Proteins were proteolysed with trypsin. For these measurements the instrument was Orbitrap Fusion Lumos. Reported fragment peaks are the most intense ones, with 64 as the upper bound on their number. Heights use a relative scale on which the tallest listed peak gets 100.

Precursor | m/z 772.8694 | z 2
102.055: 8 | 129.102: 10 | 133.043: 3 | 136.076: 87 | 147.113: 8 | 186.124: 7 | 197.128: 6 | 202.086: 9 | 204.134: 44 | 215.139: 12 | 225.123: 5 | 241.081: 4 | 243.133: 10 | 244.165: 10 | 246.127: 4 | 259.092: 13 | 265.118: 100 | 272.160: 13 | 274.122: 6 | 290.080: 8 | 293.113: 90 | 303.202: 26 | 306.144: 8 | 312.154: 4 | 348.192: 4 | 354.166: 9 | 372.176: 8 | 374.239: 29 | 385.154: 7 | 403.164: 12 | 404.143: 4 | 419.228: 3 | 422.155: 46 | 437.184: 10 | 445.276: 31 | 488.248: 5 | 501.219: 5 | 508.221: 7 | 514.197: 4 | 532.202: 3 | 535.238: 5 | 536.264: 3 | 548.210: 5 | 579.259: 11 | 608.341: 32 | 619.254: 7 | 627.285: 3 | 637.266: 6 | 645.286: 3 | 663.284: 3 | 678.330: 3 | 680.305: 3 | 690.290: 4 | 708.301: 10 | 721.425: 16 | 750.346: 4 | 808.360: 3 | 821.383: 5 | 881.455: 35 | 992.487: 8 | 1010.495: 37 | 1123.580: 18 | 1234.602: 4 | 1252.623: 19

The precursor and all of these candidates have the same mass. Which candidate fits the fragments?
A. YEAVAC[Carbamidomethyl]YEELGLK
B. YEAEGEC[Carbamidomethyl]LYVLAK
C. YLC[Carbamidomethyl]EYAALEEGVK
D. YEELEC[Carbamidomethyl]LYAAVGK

Chosen: D (YEELEC[Carbamidomethyl]LYAAVGK). Per candidate, the matched b and y ions number 3 for A, 3 for B, 3 for C and 14 for D.

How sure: 99%
Matched peaks:
m/z 147.113: y1
m/z 204.134: y2
m/z 303.202: y3
m/z 374.239: y4
m/z 445.276: y5
m/z 608.341: y6
m/z 721.425: y7
m/z 881.455: y8
m/z 1010.495: y9
m/z 1123.580: y10
m/z 1252.623: y11
m/z 293.113: b2
m/z 422.155: b3
m/z 535.238: b4
m/z 129.102: y1-18
m/z 186.124: y2-18
m/z 992.487: y9-18
m/z 1234.602: y11-18
m/z 404.143: b3-18
m/z 265.118: a2
m/z 215.139: internal EL-28
m/z 225.123: internal EL-18
m/z 241.081: internal EE-18
m/z 243.133: internal EL
m/z 246.127: internal C[Carbamidomethyl]L-28
m/z 259.092: internal EE
m/z 274.122: internal C[Carbamidomethyl]L
m/z 290.080: internal EC[Carbamidomethyl]
m/z 306.144: internal YAA
m/z 348.192: internal LYA
m/z 354.166: internal EEL-18
m/z 372.176: internal EEL
m/z 385.154: internal LEC[Carbamidomethyl]-18
m/z 403.164: internal LEC[Carbamidomethyl]
m/z 419.228: internal LYAA
m/z 437.184: internal C[Carbamidomethyl]LY
m/z 501.219: internal EELE
m/z 508.221: internal C[Carbamidomethyl]LYA
m/z 102.055: immonium E
m/z 133.043: immonium C(cam)
m/z 136.076: immonium Y